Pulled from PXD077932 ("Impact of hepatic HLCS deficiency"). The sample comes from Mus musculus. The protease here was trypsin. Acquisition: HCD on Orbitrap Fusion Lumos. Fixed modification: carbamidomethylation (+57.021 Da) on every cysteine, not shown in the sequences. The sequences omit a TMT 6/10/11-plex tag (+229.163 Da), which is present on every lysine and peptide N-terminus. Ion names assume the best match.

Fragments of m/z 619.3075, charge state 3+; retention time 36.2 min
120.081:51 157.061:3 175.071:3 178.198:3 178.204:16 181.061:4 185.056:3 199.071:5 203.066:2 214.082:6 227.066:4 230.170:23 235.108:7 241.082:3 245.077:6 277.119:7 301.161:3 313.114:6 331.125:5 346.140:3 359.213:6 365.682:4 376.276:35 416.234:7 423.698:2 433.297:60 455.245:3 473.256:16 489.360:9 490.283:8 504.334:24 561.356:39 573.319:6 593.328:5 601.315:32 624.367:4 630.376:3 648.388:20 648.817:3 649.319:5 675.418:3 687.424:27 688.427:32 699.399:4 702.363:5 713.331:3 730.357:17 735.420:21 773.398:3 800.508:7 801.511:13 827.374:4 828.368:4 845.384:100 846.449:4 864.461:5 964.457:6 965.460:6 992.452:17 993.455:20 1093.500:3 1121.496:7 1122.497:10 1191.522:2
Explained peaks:
845.384: b6
433.297: y2
120.081: immonium F
561.356: y4
376.276: y1
601.315: b4
504.334: y3
230.170: tag ion
735.420: y6
993.455: b7+i
648.388: y5
730.357: b5
992.452: b7
473.256: b3
277.119: int. FE
1121.496: b8
416.234: b2
359.213: b1
965.460: a7+i
964.457: a7
245.077: int. ED
573.319: a4
702.363: a5
864.461: y7
827.374: b6-H2O
227.066: int. ED-H2O
846.449: y7-H2O
175.071: int. SS
157.061: int. SS-H2O
713.331: b5-NH3
1093.500: a8
455.245: b3-H2O
630.376: y5-H2O
Call: EGGQEDFESSGAGK (firm)
Calculated mass: 1854.9001 Da; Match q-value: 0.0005; Protein match: Keratin, type I cytoskeletal 9 (KRT9, P35527); Location: 459-472; Precursor neutral mass: 1854.901 Da; Order taken from the database: none